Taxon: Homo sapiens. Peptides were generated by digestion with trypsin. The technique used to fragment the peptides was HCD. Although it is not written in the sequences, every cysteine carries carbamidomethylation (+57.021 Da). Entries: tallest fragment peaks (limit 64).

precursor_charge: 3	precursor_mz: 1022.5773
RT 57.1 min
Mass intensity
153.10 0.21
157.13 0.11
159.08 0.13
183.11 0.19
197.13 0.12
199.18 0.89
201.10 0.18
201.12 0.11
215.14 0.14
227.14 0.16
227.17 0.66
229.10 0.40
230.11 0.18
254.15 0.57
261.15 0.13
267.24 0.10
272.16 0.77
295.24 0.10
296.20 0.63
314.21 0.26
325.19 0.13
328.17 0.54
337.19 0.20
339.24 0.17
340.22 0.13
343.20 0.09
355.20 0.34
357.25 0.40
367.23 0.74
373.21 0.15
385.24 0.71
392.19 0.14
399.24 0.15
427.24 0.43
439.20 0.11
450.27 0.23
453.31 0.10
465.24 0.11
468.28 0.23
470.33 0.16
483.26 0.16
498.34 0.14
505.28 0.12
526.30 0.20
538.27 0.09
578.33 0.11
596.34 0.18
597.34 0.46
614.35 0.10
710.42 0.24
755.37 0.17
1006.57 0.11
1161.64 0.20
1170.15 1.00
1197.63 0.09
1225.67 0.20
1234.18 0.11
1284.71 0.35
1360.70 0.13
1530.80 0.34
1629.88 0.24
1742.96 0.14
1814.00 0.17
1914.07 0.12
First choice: ILSAITQPMVVVAIVGLYRTGKSYLMNK, 0.99
Chemical formula: C140H237N35O37S2; Calculated monoisotopic mass: 3064.7181 Da; Precursor error: -2.6 ppm; Intensity explained: 77%; Cleavages seen: 17 of 27; Protein's organism: Homo sapiens; Residues whose order the peaks leave open: P8-V10, G16-L17, R19-K22, S23-Y24, N27-K28
Fragment annotation: int(SA) at 159.08 | int(LS-H2O) at 183.11 | int(IT-H2O) at 197.13 | a2 at 199.18 | int(PM-CO) at 201.10 | int(LS) at 201.12 | int(IT) at 215.14 | b2 at 227.17 | int(PM) at 229.10 | int(TQ) at 230.11 | int(LSA-H2O) at 254.15 | y2 at 261.15 | int(LSA) at 272.16 | b3-H2O at 296.20 | b3 at 314.21 | int(ITQ-H2O) at 325.19 | int(PMV) at 328.17 | int(ITQ) at 343.20 | a4 at 357.25 | b4-H2O at 367.23 | int(SAIT) at 373.21 | b4 at 385.24 | y3 at 392.19 | int(PMVV) at 427.24 | y4 at 505.28 | int(PMVVV) at 526.30 | int(PMVVVA) at 597.34 | y6 at 755.37 | y18^2+ at 1006.57 | y21-NH3^2+ at 1161.64 | y21^2+ at 1170.15 | y10 at 1197.63 | y22-NH3^2+ at 1225.67 | y22^2+ at 1234.18 | y23^2+ at 1284.71 | y11 at 1360.70 | y13 at 1530.80 | y14 at 1629.88 | y15 at 1742.96 | y16 at 1814.00